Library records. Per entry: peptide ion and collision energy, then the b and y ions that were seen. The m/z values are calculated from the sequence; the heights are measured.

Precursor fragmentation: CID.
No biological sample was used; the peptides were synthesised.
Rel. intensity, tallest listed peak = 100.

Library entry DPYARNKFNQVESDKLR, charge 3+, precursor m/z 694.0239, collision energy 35
747.400 = 100.0% (y6)
618.323 = 67.3% (y10++)
618.357 = 67.3% (y5)
846.468 = 61.7% (y7)
416.298 = 59.9% (y3)
832.887 = 31.4% (b14++)
775.373 = 31.3% (b13++)
934.492 = 22.4% (y15++)
852.961 = 21.7% (y14++)
974.527 = 16.6% (y8)
731.857 = 15.4% (b12++)
1088.569 = 15.4% (y9)
953.476 = 13.1% (b16++)
667.336 = 12.5% (b11++)
845.426 = 11.4% (b7)
496.751 = 11.2% (b8++)
817.442 = 10.9% (y13++)
531.325 = 9.6% (y4)
896.934 = 8.7% (b15++)
487.767 = 8.7% (y8++)
544.788 = 8.4% (y9++)
992.495 = 7.0% (b8)
553.773 = 6.8% (b9++)
717.331 = 6.8% (b6)
376.150 = 5.6% (b3)
603.289 = 5.3% (b5)
739.392 = 5.1% (y12++)
682.370 = 4.0% (y11++)
447.187 = 3.9% (b4)
1235.638 = 3.7% (y10)
288.203 = 3.2% (y2)
423.738 = 2.9% (y7++)
1106.538 = 2.7% (b9)
359.169 = 1.8% (b6++)
374.203 = 1.4% (y6++)
213.087 = 0.9% (b2)
309.682 = 0.8% (y5++)
1234.596 = 0.6% (b10)
983.019 = 0.6% (y16++)
1333.665 = 0.4% (b11)
302.148 = 0.2% (b5++)
1462.707 = 0.1% (b12)
1477.776 = 0.1% (y12)
1363.733 = 0.1% (y11)
1549.739 = 0.1% (b13)
266.166 = 0.1% (y4++)

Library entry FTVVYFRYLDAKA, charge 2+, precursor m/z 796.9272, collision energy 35
1304.667 = 100.0% (b10)
1375.704 = 53.5% (b11)
1189.641 = 38.3% (b9)
1146.594 = 35.0% (y9)
983.531 = 25.9% (y8)
289.187 = 24.3% (y3)
672.869 = 18.2% (y11++)
1245.663 = 15.2% (y10)
913.493 = 10.5% (b7)
836.462 = 9.7% (y7)
1076.556 = 9.3% (b8)
623.335 = 8.7% (y10++)
680.361 = 7.0% (y6)
404.214 = 6.7% (y4)
447.260 = 5.1% (b4)
1344.731 = 4.1% (y11)
752.403 = 4.1% (b12++)
573.801 = 4.1% (y9++)
348.192 = 3.8% (b3)
723.393 = 3.6% (y12++)
652.837 = 3.2% (b10++)
688.356 = 2.7% (b11++)
757.392 = 2.7% (b6)
610.324 = 2.5% (b5)
517.298 = 2.4% (y5)
595.324 = 2.2% (b9++)
249.123 = 2.1% (b2)
538.782 = 0.6% (b8++)
457.250 = 0.4% (b7++)
492.269 = 0.3% (y8++)
1445.779 = 0.1% (y12)

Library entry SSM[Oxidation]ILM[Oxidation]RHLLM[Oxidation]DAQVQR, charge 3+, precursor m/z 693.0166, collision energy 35
821.929 = 100.0% (y13++)
601.342 = 83.0% (y5)
681.341 = 82.2% (b11++)
613.819 = 76.2% (y10++)
607.823 = 69.1% (b10++)
551.281 = 67.8% (b9++)
976.488 = 67.7% (y8)
863.404 = 66.9% (y7)
738.854 = 54.9% (b12++)
878.471 = 53.5% (y14++)
494.739 = 43.6% (b8++)
716.369 = 38.7% (y6)
838.402 = 31.6% (b14++)
988.470 = 29.9% (b8)
530.305 = 20.6% (y4)
322.107 = 17.1% (b3)
951.965 = 16.4% (b16++)
951.989 = 16.4% (y15++)
426.209 = 13.9% (b7++)
774.373 = 13.8% (b13++)
432.206 = 12.9% (y7++)
488.748 = 11.3% (y8++)
402.246 = 10.7% (y3)
1089.572 = 10.5% (y9)
435.191 = 10.3% (b4)
303.178 = 9.7% (y2)
548.275 = 9.1% (b5)
1101.554 = 6.3% (b9)
995.505 = 5.7% (y16++)
301.174 = 3.9% (y5++)
1214.638 = 1.7% (b10)
1226.631 = 1.6% (y10)
695.310 = 0.5% (b6)

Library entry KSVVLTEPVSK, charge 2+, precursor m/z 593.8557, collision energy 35
1058.609 = 100.0% (y10)
773.440 = 80.1% (y7)
660.356 = 60.5% (y6)
872.509 = 57.2% (y8)
430.266 = 56.0% (y4)
971.577 = 39.1% (y9)
757.445 = 35.0% (b7)
953.567 = 29.2% (b9)
527.355 = 24.0% (b5)
1040.599 = 22.6% (b10)
234.145 = 15.2% (y2)
414.271 = 14.8% (b4)
559.309 = 14.4% (y5)
216.134 = 10.4% (b2)
628.403 = 7.2% (b6)
315.203 = 6.6% (b3)
280.158 = 3.9% (y5++)
854.498 = 3.5% (b8)
520.803 = 2.6% (b10++)
427.753 = 2.0% (b8++)
333.213 = 1.5% (y3)
529.808 = 1.3% (y10++)
436.758 = 0.9% (y8++)
379.226 = 0.8% (b7++)
387.224 = 0.8% (y7++)
486.292 = 0.6% (y9++)
477.287 = 0.5% (b9++)
264.181 = 0.1% (b5++)

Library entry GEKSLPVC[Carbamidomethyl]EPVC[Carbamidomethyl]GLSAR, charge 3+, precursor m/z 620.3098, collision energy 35
672.824 = 100.0% (y12++)
859.445 = 89.8% (y8)
430.226 = 89.2% (y8++)
515.282 = 52.7% (b5)
663.324 = 50.6% (y6)
1000.477 = 42.9% (b9)
574.763 = 42.4% (y10++)
500.742 = 37.3% (b9++)
598.803 = 33.5% (b11++)
503.294 = 33.0% (y5)
711.404 = 30.5% (b7)
988.488 = 20.5% (y9)
333.188 = 20.1% (y3)
678.818 = 20.1% (b12++)
436.221 = 18.4% (b8++)
763.871 = 17.7% (b14++)
871.434 = 16.7% (b8)
762.393 = 15.2% (y7)
446.272 = 10.7% (y4)
494.748 = 10.4% (y9++)
807.387 = 10.1% (b15++)
332.166 = 9.4% (y6++)
772.882 = 9.2% (y14++)
836.929 = 8.4% (y15++)
549.268 = 7.2% (b10++)
612.335 = 5.4% (b6)
246.156 = 4.4% (y2)
842.905 = 4.4% (b16++)
707.329 = 4.3% (b13++)
315.166 = 3.5% (b3)
729.366 = 3.2% (y13++)
1148.519 = 2.9% (y10)
1196.598 = 2.9% (b11)
306.671 = 2.2% (b6++)
901.450 = 1.8% (y16++)
402.198 = 1.8% (b4)
356.205 = 1.7% (b7++)
187.071 = 0.8% (b2)
175.119 = 0.6% (y1)
258.145 = 0.5% (b5++)
223.640 = 0.3% (y4++)
252.150 = 0.3% (y5++)
1344.640 = 0.2% (y12)

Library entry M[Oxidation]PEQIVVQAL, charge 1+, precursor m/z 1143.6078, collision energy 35
1012.513 = 100.0% (b9)
813.417 = 57.1% (b7)
941.476 = 55.8% (b8)
714.349 = 40.1% (b6)
615.281 = 19.8% (b5)
502.197 = 5.0% (b4)
899.520 = 3.1% (y8)
770.477 = 2.7% (y7)
374.138 = 1.5% (b3)
642.419 = 0.8% (y6)
996.572 = 0.8% (y9)
529.334 = 0.7% (y5)
430.266 = 0.6% (y4)
331.198 = 0.1% (y3)

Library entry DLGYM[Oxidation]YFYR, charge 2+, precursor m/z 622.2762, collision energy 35
1015.434 = 100.0% (y7)
508.221 = 53.9% (y7++)
795.349 = 53.4% (y5)
648.314 = 40.1% (y4)
958.413 = 18.1% (y6)
338.182 = 17.7% (y2)
485.251 = 17.1% (y3)
596.238 = 16.2% (b5)
564.763 = 14.4% (y8++)
229.118 = 14.1% (b2)
286.140 = 11.3% (b3)
906.370 = 11.2% (b7)
449.203 = 9.4% (b4)
479.710 = 9.4% (y6++)
1069.434 = 7.6% (b8)
398.178 = 6.9% (y5++)
759.302 = 6.8% (b6)
175.119 = 0.5% (y1)

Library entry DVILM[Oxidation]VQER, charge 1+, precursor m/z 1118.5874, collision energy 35
1003.560 = 100.0% (y8)
531.289 = 10.0% (y4)
944.476 = 8.4% (b8)
687.375 = 8.2% (b6)
588.306 = 6.2% (b5)
904.492 = 4.2% (y7)
441.271 = 3.1% (b4)
432.220 = 2.5% (y3)
678.324 = 2.2% (y5)
791.408 = 1.5% (y6)
815.433 = 1.5% (b7)
328.187 = 1.2% (b3)

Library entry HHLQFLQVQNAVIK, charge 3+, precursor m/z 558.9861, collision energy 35
502.277 = 100.0% (b8++)
764.923 = 83.1% (b13++)
452.743 = 80.7% (b7++)
672.404 = 60.7% (y6)
388.714 = 57.2% (b6++)
771.472 = 51.7% (y7)
708.381 = 40.9% (b12++)
663.336 = 32.0% (b5)
899.531 = 30.7% (y8)
544.345 = 25.3% (y5)
386.240 = 22.4% (y7++)
658.847 = 19.2% (b11++)
450.269 = 17.4% (y8++)
776.420 = 16.0% (b6)
506.811 = 14.9% (y9++)
904.479 = 13.6% (b7)
516.268 = 12.4% (b4)
580.345 = 11.7% (y10++)
623.328 = 11.4% (b10++)
332.172 = 11.1% (b5++)
566.307 = 9.2% (b9++)
260.197 = 8.2% (y2)
430.302 = 6.5% (y4)
336.706 = 5.7% (y6++)
359.265 = 5.4% (y3)
644.375 = 4.6% (y11++)
700.917 = 3.6% (y12++)
1003.547 = 2.9% (b8)
275.125 = 2.9% (b2)
258.638 = 2.0% (b4++)
1012.615 = 0.9% (y9)
769.446 = 0.4% (y13++)
1131.606 = 0.3% (b9)
1159.683 = 0.2% (y10)
1400.826 = 0.1% (y12)

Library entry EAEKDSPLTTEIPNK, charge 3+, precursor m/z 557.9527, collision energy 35
600.335 = 100.0% (y5)
471.293 = 80.2% (y4)
701.383 = 76.9% (y6)
358.208 = 67.3% (y3)
401.719 = 61.1% (y7++)
802.430 = 60.2% (y7)
601.283 = 45.0% (b11++)
657.825 = 41.1% (b12++)
486.238 = 29.7% (b9++)
536.761 = 25.2% (b10++)
351.195 = 24.9% (y6++)
870.420 = 24.4% (b8)
435.714 = 20.3% (b8++)
671.864 = 18.4% (y12++)
506.787 = 18.0% (y9++)
763.373 = 15.3% (b14++)
736.386 = 15.1% (y13++)
379.172 = 9.7% (b7++)
706.351 = 9.5% (b13++)
607.817 = 9.3% (y11++)
971.468 = 6.3% (b9)
458.261 = 5.3% (y8++)
261.156 = 4.4% (y2)
330.130 = 3.5% (b3)
201.087 = 3.1% (b2)
229.616 = 2.1% (b4++)
573.251 = 1.9% (b5)
915.515 = 1.8% (y8)
757.336 = 1.6% (b7)
1201.558 = 1.5% (b11)
236.150 = 1.5% (y4++)
660.284 = 1.2% (b6)
771.904 = 0.7% (y14++)
1214.626 = 0.6% (y11)
1012.567 = 0.3% (y9)

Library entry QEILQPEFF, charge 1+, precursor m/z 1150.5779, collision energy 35
539.250 = 100.0% (y4)
612.335 = 73.1% (b5)
985.499 = 62.8% (b8)
667.309 = 18.1% (y5)
484.277 = 12.9% (b4)
371.193 = 11.0% (b3)
838.430 = 10.1% (b7)
780.393 = 8.6% (y6)
893.477 = 6.0% (y7)
709.388 = 1.6% (b6)
442.197 = 0.5% (y3)
1022.519 = 0.2% (y8)

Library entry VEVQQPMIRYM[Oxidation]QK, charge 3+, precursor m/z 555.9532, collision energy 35
719.371 = 100.0% (y11++)
669.836 = 25.3% (y10++)
783.892 = 13.7% (y12++)
229.118 = 13.3% (b2)
605.807 = 11.5% (y9++)
541.778 = 10.6% (y8++)
328.187 = 2.7% (b3)
456.245 = 1.5% (b4)
584.304 = 1.1% (b5)
585.270 = 0.6% (y4)
427.731 = 0.6% (y6++)
493.252 = 0.5% (y7++)
696.344 = 0.4% (b11++)
371.189 = 0.4% (y5++)
681.357 = 0.2% (b6)
741.371 = 0.2% (y5)
760.373 = 0.2% (b12++)
422.207 = 0.2% (y3)
1082.549 = 0.2% (y8)
925.481 = 0.1% (b8)
275.171 = 0.1% (y2)
812.397 = 0.1% (b7)

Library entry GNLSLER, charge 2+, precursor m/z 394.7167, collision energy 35
504.278 = 100.0% (y4)
417.246 = 49.3% (y3)
617.362 = 44.3% (y5)
285.156 = 37.5% (b3)
172.072 = 30.0% (b2)
304.162 = 14.5% (y2)
372.188 = 12.2% (b4)
309.184 = 6.1% (y5++)
175.119 = 5.8% (y1)
485.272 = 4.0% (b5)
366.206 = 3.3% (y6++)
614.314 = 3.2% (b6)
252.642 = 0.1% (y4++)